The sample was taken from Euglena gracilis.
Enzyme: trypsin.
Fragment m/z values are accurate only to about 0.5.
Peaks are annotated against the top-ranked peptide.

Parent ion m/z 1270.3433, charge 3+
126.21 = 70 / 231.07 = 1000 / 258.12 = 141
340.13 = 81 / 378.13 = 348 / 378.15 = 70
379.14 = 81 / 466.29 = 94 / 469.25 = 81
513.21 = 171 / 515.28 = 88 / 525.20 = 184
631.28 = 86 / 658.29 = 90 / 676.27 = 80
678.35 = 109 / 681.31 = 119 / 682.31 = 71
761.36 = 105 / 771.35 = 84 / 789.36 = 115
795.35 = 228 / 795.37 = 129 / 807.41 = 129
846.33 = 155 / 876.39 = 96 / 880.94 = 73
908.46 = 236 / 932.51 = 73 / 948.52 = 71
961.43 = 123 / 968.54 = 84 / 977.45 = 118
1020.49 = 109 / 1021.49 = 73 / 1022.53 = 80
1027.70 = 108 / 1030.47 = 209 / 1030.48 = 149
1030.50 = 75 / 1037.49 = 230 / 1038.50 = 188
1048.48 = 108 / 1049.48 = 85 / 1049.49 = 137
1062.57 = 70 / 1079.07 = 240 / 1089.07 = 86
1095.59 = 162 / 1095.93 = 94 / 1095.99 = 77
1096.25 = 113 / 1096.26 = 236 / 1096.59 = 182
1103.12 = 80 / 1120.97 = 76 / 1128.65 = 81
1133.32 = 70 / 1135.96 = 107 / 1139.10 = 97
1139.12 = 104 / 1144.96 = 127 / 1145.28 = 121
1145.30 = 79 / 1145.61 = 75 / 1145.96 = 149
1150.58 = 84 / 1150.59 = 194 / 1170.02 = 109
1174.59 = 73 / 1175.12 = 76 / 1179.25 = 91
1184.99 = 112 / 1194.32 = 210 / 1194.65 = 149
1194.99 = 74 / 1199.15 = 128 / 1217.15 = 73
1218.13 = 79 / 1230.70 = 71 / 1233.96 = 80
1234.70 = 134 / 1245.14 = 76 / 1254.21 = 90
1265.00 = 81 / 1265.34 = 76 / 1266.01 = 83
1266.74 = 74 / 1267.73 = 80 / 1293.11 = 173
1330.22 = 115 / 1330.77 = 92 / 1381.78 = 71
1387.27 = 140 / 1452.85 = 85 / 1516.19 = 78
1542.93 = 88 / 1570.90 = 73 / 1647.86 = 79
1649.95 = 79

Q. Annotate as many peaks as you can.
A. 231.07 = y2 | 378.13 = y3 | 525.20 = y4 | 681.31 = y5 | 795.35 = y6 | 908.46 = y7 | 1037.49 = y8 | 1150.59 = y9 | 1233.96 = y21^2 | 513.21 = b4 | 676.27 = b5 | 789.36 = b6 | 876.39 = b7 | 977.45 = b8 | 1048.48 = b9 | 1145.61 = b10 | 1217.15 = b22^2 | 1330.22 = b24^2 | 658.29 = b5-H2O | 771.35 = b6-H2O | 1030.47 = b9-H2O | 761.36 = a6 | 1020.49 = y8-NH3 or a9 | 1038.50 = y8 isotope | 1049.48 = b9 isotope

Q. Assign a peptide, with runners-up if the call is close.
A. YFTTYLSTAPVVAVLWFTLTASLLIEINRFFPD, very strong, 99%

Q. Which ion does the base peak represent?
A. The annotation at m/z 231.07 is y2, which stands for the last 2 residues (PD), charge 1+.